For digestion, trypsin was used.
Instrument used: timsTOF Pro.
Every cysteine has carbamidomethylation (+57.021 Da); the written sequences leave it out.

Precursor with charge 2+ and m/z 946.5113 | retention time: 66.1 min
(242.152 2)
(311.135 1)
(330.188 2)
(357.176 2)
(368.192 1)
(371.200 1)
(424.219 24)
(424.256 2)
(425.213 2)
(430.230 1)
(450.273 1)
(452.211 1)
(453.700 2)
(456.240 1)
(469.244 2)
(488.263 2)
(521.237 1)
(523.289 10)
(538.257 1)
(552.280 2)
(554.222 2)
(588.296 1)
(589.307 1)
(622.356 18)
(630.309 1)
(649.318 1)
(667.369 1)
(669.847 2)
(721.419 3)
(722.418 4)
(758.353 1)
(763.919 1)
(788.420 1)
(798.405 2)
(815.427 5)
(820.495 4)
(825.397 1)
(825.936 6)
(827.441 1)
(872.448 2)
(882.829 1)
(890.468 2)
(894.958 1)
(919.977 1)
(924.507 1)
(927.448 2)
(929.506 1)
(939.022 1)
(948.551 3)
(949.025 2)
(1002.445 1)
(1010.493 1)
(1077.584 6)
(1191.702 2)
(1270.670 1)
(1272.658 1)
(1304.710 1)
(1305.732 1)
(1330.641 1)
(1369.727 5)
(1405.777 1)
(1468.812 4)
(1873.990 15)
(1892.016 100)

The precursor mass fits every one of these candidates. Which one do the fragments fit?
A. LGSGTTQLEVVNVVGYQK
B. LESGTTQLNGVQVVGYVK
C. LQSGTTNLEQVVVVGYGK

The answer is C, LQSGTTNLEQVVVVGYGK.

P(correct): 0.99
Fragment ions:
ion	m/z
precursor	1892.016
y(4)	424.219
y(6)	622.356
y(5)	523.289
y(16)(2+)	825.936
y(10)	1077.584
b(13)	1369.727
b(8)	815.427
y(8)	820.495
b(14)	1468.812
y(9)	948.551
y(7)	721.419
b(5)-H2O	469.244
b(2)	242.152
int. NLE	357.176
b(8)-NH3	798.405
b(9)-NH3	927.448
int. TTNL	430.230
b(6)	588.296
y(12)	1304.710
b(4)-H2O	368.192
b(12)	1270.670
y(13)	1405.777